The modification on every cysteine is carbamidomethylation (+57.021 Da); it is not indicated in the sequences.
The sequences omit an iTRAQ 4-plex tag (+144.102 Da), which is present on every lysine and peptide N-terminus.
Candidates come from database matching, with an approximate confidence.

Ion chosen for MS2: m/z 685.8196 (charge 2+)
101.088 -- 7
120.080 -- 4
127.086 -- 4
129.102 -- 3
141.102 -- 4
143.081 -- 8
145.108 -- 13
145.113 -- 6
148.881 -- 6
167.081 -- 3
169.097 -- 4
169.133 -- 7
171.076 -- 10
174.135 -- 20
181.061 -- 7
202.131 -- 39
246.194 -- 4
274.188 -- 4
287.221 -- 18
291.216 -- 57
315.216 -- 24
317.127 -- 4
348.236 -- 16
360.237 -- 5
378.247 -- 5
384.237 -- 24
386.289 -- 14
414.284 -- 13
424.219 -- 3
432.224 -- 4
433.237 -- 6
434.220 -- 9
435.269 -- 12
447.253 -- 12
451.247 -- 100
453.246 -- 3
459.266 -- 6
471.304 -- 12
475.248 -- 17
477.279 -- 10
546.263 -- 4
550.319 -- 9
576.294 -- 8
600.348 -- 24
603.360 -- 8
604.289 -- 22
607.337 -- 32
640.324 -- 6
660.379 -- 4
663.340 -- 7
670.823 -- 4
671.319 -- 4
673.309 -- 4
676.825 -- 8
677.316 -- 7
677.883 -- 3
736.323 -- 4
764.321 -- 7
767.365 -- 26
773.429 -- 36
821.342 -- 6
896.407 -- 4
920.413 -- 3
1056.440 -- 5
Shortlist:
1. GICECGVCK - probable
Mods: only the fixed ones
Bond coverage: 8 of 8
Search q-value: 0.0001
Species: Homo sapiens
Observed mass: 1369.625 Da
Order not shown by the fragments: none
Ions assigned:
101.088 -- 7 <?>
120.080 -- 4 <?>
127.086 -- 4 <?>
129.102 -- 3 <?>
141.102 -- 4 <?>
143.081 -- 8 <?>
145.108 -- 13 <cleaved tag>
145.113 -- 6 <?>
148.881 -- 6 <?>
167.081 -- 3 <?>
169.097 -- 4 <?>
169.133 -- 7 <?>
171.076 -- 10 <?>
174.135 -- 20 <a1>
181.061 -- 7 <?>
202.131 -- 39 <b1>
246.194 -- 4 <?>
274.188 -- 4 <y1-NH3>
287.221 -- 18 <a2>
291.216 -- 57 <y1>
315.216 -- 24 <b2>
317.127 -- 4 <int CGV>
348.236 -- 16 <?>
360.237 -- 5 <?>
378.247 -- 5 <?>
384.237 -- 24 <?>
386.289 -- 14 <?>
414.284 -- 13 <?>
424.219 -- 3 <?>
432.224 -- 4 <?>
433.237 -- 6 <y2-H2O>
434.220 -- 9 <y2-NH3>
435.269 -- 12 <?>
447.253 -- 12 <a3>
451.247 -- 100 <y2>
453.246 -- 3 <?>
459.266 -- 6 <?>
471.304 -- 12 <?>
475.248 -- 17 <b3>
477.279 -- 10 <?>
546.263 -- 4 <?>
550.319 -- 9 <y3>
576.294 -- 8 <a4>
600.348 -- 24 <?>
603.360 -- 8 <?>
604.289 -- 22 <b4>
607.337 -- 32 <y4>
640.324 -- 6 <?>
660.379 -- 4 <?>
663.340 -- 7 <?>
670.823 -- 4 <?>
671.319 -- 4 <?>
673.309 -- 4 <?>
676.825 -- 8 <p-H2O++>
677.316 -- 7 <p-NH3++>
677.883 -- 3 <?>
736.323 -- 4 <a5>
764.321 -- 7 <b5>
767.365 -- 26 <y5>
773.429 -- 36 <?>
821.342 -- 6 <b6>
896.407 -- 4 <y6>
920.413 -- 3 <b7>
1056.440 -- 5 <y7>

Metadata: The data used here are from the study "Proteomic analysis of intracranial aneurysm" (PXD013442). The sample analysed here came from Homo sapiens. Recorded for this sample: material: brain vessel tissue; groups in itraq mix: control and three intracranial aneurysm subgroups (pooled). Protein digestion was performed with trypsin. MS/MS on LTQ Orbitrap, fragmentation by HCD.